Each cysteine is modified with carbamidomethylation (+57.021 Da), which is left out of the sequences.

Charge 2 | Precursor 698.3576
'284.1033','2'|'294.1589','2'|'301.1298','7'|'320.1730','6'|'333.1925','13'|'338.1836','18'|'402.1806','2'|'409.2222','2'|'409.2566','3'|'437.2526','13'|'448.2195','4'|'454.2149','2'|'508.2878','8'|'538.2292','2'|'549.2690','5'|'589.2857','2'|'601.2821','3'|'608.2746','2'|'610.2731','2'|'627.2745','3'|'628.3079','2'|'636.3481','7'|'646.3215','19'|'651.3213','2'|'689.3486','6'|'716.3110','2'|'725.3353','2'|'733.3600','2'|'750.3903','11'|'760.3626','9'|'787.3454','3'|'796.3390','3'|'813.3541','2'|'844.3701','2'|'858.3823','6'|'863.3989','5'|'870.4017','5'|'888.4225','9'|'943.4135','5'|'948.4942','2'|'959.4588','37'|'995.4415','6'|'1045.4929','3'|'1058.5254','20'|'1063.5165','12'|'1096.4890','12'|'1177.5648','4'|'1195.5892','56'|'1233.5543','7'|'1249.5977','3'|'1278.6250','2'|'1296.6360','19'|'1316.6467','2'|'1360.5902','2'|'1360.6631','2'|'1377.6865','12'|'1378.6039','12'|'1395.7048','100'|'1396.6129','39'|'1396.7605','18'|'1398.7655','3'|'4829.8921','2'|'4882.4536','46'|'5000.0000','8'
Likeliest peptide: VTHVAQNPTDWK (99%)
Modifications: none | Molecular formula: C62H94N18O19 | Explained intensity: 62% | Bonds covered: 11 of 11
Marked peaks:
320.1730: b3-H2O
333.1925: y2
338.1836: b3
409.2222: int. THVA
409.2566: a4
437.2526: b4
448.2195: y3
508.2878: b5
549.2690: y4
589.2857: y10-H2O(2+)
628.3079: y5-H2O
636.3481: b6
646.3215: y5
689.3486: precursor-H2O(2+)
733.3600: b7-NH3
750.3903: b7
760.3626: y6
888.4225: y7
948.4942: b9
959.4588: y8
1058.5254: y9
1063.5165: b10
1195.5892: y10
1249.5977: b11
1278.6250: y11-H2O
1296.6360: y11
1395.7048: precursor
Likely co-fragmented peptide: YHTHAADFCFK [z=2] - b2 301.1298, b3 402.1806, y3 454.2149, y4 601.2821, b5 610.2731, y5 716.3110, y6 787.3454, b7 796.3390, y7 858.3823, b8 943.4135, y8 995.4415, y9 1096.4890, y10 1233.5543

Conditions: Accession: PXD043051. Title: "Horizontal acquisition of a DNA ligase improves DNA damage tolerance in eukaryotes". The sample comes from Adineta vaga. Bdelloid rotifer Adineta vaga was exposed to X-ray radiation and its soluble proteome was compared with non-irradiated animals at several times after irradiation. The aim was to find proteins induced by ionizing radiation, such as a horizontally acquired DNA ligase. The sample: material: whole animal soluble protein extract. The proteins had been digested by trypsin. Data acquired on timsTOF Pro.